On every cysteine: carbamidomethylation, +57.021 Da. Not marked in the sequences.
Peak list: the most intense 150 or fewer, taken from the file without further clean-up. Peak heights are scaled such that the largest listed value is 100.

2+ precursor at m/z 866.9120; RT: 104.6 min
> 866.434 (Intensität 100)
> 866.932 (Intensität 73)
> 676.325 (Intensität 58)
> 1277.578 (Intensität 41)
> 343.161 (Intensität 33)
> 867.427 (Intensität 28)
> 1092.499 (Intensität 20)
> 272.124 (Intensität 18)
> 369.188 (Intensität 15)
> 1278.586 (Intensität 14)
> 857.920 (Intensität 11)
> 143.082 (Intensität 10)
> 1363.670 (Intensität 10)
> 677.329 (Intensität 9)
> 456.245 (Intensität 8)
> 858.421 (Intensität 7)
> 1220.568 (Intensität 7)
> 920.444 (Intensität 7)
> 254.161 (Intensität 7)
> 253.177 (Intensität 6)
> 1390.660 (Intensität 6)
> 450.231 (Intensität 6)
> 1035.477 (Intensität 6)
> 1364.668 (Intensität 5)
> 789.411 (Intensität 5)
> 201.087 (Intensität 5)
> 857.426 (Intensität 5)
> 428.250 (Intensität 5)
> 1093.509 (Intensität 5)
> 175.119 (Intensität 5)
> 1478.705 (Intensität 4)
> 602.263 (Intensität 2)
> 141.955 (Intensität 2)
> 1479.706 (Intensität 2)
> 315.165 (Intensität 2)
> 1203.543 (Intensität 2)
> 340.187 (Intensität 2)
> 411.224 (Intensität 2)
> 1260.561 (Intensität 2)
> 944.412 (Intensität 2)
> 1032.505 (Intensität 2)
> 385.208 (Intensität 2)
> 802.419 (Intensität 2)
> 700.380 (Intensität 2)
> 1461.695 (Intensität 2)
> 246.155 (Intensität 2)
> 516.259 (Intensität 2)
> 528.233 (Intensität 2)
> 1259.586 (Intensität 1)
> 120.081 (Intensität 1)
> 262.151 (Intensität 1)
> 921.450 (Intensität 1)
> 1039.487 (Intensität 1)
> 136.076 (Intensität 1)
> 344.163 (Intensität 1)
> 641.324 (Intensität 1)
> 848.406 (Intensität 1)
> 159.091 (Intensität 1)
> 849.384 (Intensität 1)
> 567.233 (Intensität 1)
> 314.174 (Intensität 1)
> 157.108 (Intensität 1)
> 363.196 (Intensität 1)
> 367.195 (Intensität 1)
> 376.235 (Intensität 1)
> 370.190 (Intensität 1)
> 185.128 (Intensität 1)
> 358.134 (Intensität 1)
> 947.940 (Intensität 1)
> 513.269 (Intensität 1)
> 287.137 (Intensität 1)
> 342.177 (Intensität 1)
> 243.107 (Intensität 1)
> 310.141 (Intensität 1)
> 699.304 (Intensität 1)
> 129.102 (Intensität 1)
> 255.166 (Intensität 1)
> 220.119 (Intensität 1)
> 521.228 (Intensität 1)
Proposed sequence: AAEAIGQGDMIPESTSR
Certainty: 0.99
Molecular formula: C70H117N21O28S
Mass error: -0.2 ppm
Observed mass: 1731.809 Da
Residues the ladder does not order: P12-E13
Fragment ions: 143.082 (b(2)), 157.108 (y(1)-H2O), 175.119 (y(1)), 185.128 (internal AI), 201.087 (internal AE), 243.107 (internal GQG), 262.151 (y(2)), 272.124 (b(3)), 315.165 (a(4)), 340.187 (internal IPE), 343.161 (b(4)), 344.163 (b(4) iso1), 358.134 (internal GQGD), 363.196 (y(3)), 385.208 (internal AEAI), 428.250 (a(5)), 450.231 (y(4)), 456.245 (b(5)), 513.269 (b(6)), 602.263 (y(11)-NH3++), 641.324 (b(7)), 676.325 (y(6)), 677.329 (y(6) iso1), 789.411 (y(7)), 920.444 (y(8)), 921.450 (y(8) iso1), 944.412 (b(10)), 1035.477 (y(9)), 1039.487 (b(11)-H2O), 1092.499 (y(10)), 1093.509 (y(10) iso1), 1260.561 (y(12)-NH3), 1277.578 (y(12)), 1278.586 (y(12) iso1), 1390.660 (y(13)), 1461.695 (y(14))

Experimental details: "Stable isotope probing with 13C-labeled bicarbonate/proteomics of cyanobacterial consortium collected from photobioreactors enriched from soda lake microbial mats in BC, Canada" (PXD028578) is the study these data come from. The sample derives from Phormidium sp. OSCR. The sample: material: cell pellet; treatment: 13C-bicarbonate (2% 13C); setting: stirred photobioreactor, 16:8 h light:dark. Proteins were cut into peptides with trypsin. Acquisition details: instrument Q Exactive, fragmentation HCD.